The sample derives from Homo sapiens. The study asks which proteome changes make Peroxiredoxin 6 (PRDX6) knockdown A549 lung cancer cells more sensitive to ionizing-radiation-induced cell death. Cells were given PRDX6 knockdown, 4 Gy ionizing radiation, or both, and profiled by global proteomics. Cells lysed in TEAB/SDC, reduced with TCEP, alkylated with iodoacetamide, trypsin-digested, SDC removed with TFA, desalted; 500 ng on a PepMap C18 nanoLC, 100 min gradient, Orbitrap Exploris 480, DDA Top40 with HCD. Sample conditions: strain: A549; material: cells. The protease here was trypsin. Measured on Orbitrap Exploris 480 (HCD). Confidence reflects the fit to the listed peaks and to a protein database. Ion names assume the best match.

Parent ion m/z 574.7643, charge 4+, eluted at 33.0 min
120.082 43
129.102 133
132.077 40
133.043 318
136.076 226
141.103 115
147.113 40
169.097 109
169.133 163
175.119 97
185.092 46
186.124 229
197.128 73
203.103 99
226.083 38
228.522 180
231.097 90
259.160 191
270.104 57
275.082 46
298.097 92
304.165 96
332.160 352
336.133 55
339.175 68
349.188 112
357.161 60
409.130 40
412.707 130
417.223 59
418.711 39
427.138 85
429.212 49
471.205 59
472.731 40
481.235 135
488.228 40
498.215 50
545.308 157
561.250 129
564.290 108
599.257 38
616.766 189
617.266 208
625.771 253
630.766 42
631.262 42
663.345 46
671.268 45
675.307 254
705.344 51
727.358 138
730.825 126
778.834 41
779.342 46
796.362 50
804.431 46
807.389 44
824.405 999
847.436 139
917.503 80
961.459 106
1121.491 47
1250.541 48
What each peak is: 175.119 is y1 +R, 417.223 is y3 +NQ, 564.290 is y4 +F, 727.358 is y5 +Y, 824.405 is y6 +P, 412.707 is y6++, 961.459 is y7 +H, 481.235 is y7++, 1121.491 is y8 +C[+57.0215], 561.250 is y8++, 1250.541 is y9 +E, 625.771 is y9++, 675.307 is y10++ +V, 796.362 is y12++ +NQ, 349.188 is b2 +[+57.0215]-YK, 545.308 is b4 +PV, 705.344 is b5 +C[+57.0215], 807.389 is y6-NH3, 472.731 is y7-NH3++, 616.766 is y9-H2O++, 617.266 is y9-NH3++, 730.825 is y11-NH3++, 332.160 is b2-NH3, 429.212 is b3-NH3, 169.133 is PV-CO internal, 197.128 is PV internal, 270.104 is C[+57.0215]H-CO internal, 275.082 is C[+57.0215]N internal, 298.097 is C[+57.0215]H internal, 357.161 is PVC[+57.0215] internal, 409.130 is EC[+57.0215]H-H2O internal, 427.138 is EC[+57.0215]H internal, 471.205 is PVC[+57.0215]N internal, 599.257 is PVC[+57.0215]NQ internal, 120.082 is Imm-F, 133.043 is Imm-C(cam), 136.076 is Imm-Y
Interpretation: [+57.0215]-YKPVC[+57.0215]NQVEC[+57.0215]HPYFNQR
Conf.: possible, 40%
Alternative assignments: YK[+57.0215]PVC[+57.0215]NQVEC[+57.0215]HPYFNQR - unlikely, 30%